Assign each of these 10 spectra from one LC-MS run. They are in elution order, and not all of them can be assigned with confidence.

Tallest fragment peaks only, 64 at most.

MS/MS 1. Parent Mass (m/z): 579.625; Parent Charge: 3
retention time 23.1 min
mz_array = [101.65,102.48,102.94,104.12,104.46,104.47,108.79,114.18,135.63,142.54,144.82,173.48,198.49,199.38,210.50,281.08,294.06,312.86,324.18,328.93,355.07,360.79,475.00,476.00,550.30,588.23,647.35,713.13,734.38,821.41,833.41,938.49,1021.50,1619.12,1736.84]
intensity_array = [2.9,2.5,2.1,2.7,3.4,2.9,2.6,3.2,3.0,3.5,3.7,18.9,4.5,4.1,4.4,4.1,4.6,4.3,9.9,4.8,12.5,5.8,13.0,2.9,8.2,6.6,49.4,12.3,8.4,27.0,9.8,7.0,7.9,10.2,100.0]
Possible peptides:
#1 AGSSRKEAESSPFVER (very likely, 90%)
PTMs: none | Calculated mass: 1735.8489 Da | Protein's organism: Homo sapiens | Order not shown by the fragments: G2-E7, A8-E9, F13-R16
Fragment ions: 647.35 -> y5, 821.41 -> y7, 324.18 -> y5(2+), 833.41 -> y15(2+), 734.38 -> y6, 550.30 -> y4, 1021.50 -> y9

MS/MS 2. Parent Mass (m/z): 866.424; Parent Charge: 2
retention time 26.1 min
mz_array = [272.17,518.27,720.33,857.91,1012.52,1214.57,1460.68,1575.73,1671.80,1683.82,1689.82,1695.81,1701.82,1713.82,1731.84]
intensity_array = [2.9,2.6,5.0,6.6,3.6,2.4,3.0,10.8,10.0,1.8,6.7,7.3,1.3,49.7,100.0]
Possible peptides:
#1 VRFDSDAASPREEPR (toss-up, 60%)
Fragment ions: 1731.84 -> precursor, 857.91 -> precursor-17(2+), 720.33 -> b6, 1012.52 -> y9, 1460.68 -> b13, 272.17 -> y2, 518.27 -> b4, 1214.57 -> y11

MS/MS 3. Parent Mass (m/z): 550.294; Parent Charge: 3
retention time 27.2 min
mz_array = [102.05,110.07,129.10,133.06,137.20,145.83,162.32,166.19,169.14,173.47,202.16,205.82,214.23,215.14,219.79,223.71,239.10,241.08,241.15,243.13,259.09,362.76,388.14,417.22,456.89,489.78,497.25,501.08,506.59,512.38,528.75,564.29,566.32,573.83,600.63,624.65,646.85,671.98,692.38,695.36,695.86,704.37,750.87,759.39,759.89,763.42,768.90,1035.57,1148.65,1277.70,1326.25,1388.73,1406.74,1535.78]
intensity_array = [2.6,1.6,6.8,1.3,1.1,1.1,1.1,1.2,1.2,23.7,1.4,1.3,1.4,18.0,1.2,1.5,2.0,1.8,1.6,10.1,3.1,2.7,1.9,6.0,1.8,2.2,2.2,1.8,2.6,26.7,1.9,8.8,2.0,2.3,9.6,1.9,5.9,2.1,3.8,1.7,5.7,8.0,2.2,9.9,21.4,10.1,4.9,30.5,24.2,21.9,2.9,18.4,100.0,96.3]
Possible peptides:
#1 IEEELGSKAKFAGRN (near certain, 99%)
PTMs: none | Calculated mass: 1647.8580 Da | Protein's organism: Homo sapiens | Order not shown by the fragments: S7-K8, A12-R14
Fragment ions: 1406.74 -> y13, 1535.78 -> y14, 1035.57 -> y10, 1148.65 -> y11, 1277.70 -> y12, 759.89 -> y14-17(2+), 1388.73 -> y13-18, 215.14 -> a2, 763.42 -> y7, 243.13 -> b2, 759.39 -> y14-18(2+), 564.29 -> y5, 417.22 -> y4, 692.38 -> y6, 259.09 -> internal EE, 102.05 -> Imm-E, 489.78 -> y9(2+), 566.32 -> y11-17(2+), 388.14 -> internal EEE, 241.08 -> internal EE-18, 695.36 -> y13-17(2+), 133.06 -> y1

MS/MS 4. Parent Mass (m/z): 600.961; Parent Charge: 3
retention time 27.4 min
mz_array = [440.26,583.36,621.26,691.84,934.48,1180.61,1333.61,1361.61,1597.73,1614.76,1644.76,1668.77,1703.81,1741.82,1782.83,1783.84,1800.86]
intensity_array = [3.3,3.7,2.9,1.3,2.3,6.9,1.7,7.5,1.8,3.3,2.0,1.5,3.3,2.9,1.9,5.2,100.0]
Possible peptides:
#1 RFDSDAASPREEPRAP (very likely, 90%)
PTMs: none | Calculated mass: 1799.8551 Da | Protein's organism: Homo sapiens | Order not shown by the fragments: F2-D3, S4-D5, A6-E12, P13-R14, A15-P16
Fragment ions: 1800.86 -> precursor, 1361.61 -> b12, 1180.61 -> y11, 440.26 -> y4, 1614.76 -> b14, 621.26 -> b5, 934.48 -> y8-17, 1644.76 -> y15, 1597.73 -> b14-17, 1333.61 -> a12, 1668.77 -> b15-17, 691.84 -> y13(2+)

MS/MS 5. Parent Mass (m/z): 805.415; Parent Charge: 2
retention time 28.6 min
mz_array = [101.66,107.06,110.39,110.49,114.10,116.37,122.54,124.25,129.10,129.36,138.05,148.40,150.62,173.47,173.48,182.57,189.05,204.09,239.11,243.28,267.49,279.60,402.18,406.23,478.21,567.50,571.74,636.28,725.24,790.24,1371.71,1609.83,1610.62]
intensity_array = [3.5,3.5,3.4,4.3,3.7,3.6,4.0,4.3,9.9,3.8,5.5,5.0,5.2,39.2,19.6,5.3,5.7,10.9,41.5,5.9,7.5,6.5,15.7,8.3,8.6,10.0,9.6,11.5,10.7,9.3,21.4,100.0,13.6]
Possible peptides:
#1 THYYAVAVVKKDTD (very likely, 90%)
PTMs: none | Calculated mass: 1608.8148 Da | Protein's organism: Bos taurus | Order not shown by the fragments: T1-H2, Y4-A5, V6-K10, K11-D14
Fragment ions: 1609.83 -> precursor, 239.11 -> b2, 1371.71 -> y12, 402.18 -> b3, 636.28 -> b5, 478.21 -> y4

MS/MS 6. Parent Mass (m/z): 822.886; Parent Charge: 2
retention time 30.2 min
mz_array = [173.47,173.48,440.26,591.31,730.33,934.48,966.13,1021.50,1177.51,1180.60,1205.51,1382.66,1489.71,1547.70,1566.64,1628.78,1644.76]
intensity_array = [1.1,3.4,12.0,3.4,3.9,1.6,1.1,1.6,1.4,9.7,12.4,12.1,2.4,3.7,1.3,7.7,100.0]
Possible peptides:
#1 FDSDAASPREEPRAP (toss-up, 60%)
Fragment ions: 1644.76 -> precursor, 1205.51 -> b11, 1382.66 -> y13, 440.26 -> y4, 1180.60 -> y11, 1021.50 -> y9-17, 934.48 -> y8-17, 1177.51 -> a11

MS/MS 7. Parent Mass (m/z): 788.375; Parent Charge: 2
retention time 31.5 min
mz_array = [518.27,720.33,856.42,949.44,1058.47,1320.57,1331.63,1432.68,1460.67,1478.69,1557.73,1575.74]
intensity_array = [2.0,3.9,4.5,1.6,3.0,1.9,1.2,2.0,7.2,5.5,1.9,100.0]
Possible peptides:
#1 VRFDSDAASPREEP (very likely, 90%)
PTMs: none | Calculated mass: 1574.7325 Da | Protein's organism: Homo sapiens | Order not shown by the fragments: V1-R2, F3-D4, S5-D6, A7-S9, P10-E12
Fragment ions: 1575.74 -> precursor, 1460.67 -> b13, 856.42 -> y8, 720.33 -> b6, 1058.47 -> y10, 518.27 -> b4, 1432.68 -> a13, 1320.57 -> y12, 949.44 -> b9, 1331.63 -> b12

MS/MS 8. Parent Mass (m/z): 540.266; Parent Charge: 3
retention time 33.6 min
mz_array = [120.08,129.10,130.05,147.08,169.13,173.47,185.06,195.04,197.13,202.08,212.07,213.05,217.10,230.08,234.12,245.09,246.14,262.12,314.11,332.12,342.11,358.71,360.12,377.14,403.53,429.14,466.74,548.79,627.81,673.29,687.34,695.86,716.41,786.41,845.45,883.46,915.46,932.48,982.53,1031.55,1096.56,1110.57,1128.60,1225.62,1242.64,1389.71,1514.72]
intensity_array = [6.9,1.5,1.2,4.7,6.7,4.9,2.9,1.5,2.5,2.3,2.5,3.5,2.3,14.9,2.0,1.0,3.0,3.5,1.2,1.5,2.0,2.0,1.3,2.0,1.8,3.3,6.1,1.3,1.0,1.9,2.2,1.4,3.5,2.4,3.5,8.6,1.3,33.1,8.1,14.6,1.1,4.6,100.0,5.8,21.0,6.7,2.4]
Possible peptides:
#1 DNFNPVSEERGKVQ (near certain, 99%)
PTMs: none | Calculated mass: 1617.7747 Da | Protein's organism: Homo sapiens | Order not shown by the fragments: D1-N2, E9-K12
Fragment ions: 1128.60 -> y10, 932.48 -> y8, 1242.64 -> y11, 230.08 -> b2, 1031.55 -> y9, 120.08 -> Imm-F, 169.13 -> internal PV-28, 1389.71 -> y12, 466.74 -> y8(2+), 1225.62 -> y11-17, 147.08 -> y1, 716.41 -> y6, 845.45 -> y7, 213.05 -> b2-17, 262.12 -> internal NF, 246.14 -> y2, 197.13 -> internal PV, 212.07 -> b2-18, 202.08 -> a2, 377.14 -> b3, 234.12 -> internal NF-28, 358.71 -> y6(2+), 360.12 -> b3-17, 915.46 -> y8-17, 130.05 -> y1-17

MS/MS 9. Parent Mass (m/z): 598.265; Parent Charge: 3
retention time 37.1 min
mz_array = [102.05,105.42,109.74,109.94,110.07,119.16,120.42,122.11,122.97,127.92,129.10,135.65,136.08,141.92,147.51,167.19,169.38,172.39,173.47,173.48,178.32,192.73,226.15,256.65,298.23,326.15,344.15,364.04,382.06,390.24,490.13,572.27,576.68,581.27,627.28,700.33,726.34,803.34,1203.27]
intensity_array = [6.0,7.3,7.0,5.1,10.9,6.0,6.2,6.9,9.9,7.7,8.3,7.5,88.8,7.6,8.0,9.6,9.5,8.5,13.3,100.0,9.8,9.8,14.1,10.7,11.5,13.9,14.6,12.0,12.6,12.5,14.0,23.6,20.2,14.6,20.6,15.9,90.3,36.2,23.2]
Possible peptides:
#1 TPQQGDVYTCQVEHTS (very likely, 90%)
PTMs: none | Calculated mass: 1791.7734 Da | Protein's organism: Homo sapiens | Order not shown by the fragments: T1-D6, Y8-T9, V12-E13, H14-S16
Fragment ions: 726.34 -> b7, 136.08 -> Imm-Y, 803.34 -> y7, 572.27 -> y5, 627.28 -> b6, 700.33 -> y6, 344.15 -> y3, 326.15 -> y3-18, 110.07 -> Imm-H, 102.05 -> Imm-E

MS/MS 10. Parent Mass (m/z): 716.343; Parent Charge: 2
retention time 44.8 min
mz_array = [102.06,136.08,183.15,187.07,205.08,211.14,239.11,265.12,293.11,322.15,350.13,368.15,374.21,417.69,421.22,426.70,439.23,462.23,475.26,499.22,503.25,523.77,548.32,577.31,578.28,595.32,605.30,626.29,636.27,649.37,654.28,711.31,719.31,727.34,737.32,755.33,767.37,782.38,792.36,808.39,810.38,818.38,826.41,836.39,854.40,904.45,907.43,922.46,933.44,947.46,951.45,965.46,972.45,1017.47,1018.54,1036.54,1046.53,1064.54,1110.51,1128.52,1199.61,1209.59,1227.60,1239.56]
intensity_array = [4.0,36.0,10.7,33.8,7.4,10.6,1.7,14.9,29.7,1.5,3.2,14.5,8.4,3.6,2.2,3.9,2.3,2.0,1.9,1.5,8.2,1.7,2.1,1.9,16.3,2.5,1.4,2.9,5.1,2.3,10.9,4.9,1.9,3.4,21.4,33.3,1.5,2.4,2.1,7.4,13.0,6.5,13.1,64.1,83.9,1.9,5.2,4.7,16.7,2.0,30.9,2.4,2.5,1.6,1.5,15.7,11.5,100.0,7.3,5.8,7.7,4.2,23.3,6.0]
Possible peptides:
#1 SGDGVTHTVPIYEG (very likely, 90%)
PTMs: none | Calculated mass: 1430.6678 Da | Order not shown by the fragments: S1-H7, E13-G14
Fragment ions: 1064.54 -> b11, 854.40 -> b9, 836.39 -> b9-18, 136.08 -> Imm-Y, 187.07 -> y2-18, 755.33 -> b8, 951.45 -> b10, 293.11 -> internal YE, 1227.60 -> b12, 737.32 -> b8-18, 933.44 -> b10-18, 578.28 -> y5, 1036.54 -> a11, 265.12 -> internal YE-28, 368.15 -> y3, 826.41 -> a9, 1046.53 -> b11-18, 654.28 -> b7, 183.15 -> internal PI-28, 211.14 -> internal PI, 374.21 -> internal PIY, 503.25 -> internal PIYE, 1199.61 -> a12, 205.08 -> y2, 636.27 -> b7-18, 1209.59 -> b12-18, 102.06 -> Imm-E, 727.34 -> a8, 350.13 -> y3-18, 626.29 -> a7, 439.23 -> internal VTHT, 523.77 -> b11-18(2+), 239.11 -> internal TH, 499.22 -> b6-18, 605.30 -> b12-18(2+)

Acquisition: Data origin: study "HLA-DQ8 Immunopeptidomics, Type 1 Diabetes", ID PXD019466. Sampled organism(s): Homo sapiens. Conditions of this sample: material: B lymphoblastoid cells (EBV-transformed), HLA-DQ8 immunopurified peptides; extract: anti-HLA-DQ immunoaffinity, acid elution. Peptides analyzed as is, no protease digest. MS instrument: Orbitrap Fusion.